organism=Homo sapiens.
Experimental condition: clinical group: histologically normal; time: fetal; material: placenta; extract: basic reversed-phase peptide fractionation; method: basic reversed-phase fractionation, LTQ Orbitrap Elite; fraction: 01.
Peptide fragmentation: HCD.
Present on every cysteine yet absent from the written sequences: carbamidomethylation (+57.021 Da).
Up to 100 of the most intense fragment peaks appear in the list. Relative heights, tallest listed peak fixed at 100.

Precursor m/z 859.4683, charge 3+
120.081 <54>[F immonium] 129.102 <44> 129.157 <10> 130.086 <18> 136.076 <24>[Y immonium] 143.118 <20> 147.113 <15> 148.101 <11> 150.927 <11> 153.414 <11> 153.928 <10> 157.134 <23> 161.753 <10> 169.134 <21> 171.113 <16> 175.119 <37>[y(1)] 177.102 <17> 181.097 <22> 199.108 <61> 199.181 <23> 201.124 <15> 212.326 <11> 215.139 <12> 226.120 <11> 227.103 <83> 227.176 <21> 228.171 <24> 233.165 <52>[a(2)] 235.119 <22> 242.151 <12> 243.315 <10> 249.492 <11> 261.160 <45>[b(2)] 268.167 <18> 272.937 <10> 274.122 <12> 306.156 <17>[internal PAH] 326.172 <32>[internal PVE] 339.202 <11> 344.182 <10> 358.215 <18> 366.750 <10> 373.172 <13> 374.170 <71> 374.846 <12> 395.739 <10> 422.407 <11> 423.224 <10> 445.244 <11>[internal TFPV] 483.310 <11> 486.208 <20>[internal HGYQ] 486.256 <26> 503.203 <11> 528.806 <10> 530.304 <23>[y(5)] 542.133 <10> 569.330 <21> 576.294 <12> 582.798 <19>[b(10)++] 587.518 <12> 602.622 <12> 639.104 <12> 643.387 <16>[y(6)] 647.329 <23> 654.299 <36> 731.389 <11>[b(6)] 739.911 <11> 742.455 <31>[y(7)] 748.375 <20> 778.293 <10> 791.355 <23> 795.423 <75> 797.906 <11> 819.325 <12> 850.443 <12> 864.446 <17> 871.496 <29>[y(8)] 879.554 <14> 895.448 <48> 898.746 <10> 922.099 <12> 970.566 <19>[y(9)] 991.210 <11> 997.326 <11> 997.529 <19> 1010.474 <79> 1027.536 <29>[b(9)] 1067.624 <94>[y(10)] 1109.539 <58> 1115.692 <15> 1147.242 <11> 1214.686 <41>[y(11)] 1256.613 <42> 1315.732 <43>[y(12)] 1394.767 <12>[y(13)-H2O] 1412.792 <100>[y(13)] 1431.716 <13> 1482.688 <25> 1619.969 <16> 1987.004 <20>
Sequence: FLLHGYQPAHPTFPVEVLINAGR
Assignment confidence: very high, 99%
Also possible: none found
Modifications: none
From protein: Laminin subunit alpha-5 (LAMA5, O15230)
Protein positions: 1301-1323
Residues whose order the peaks leave open: F1-L2, L3-Y6, Q7-A9, I19-G22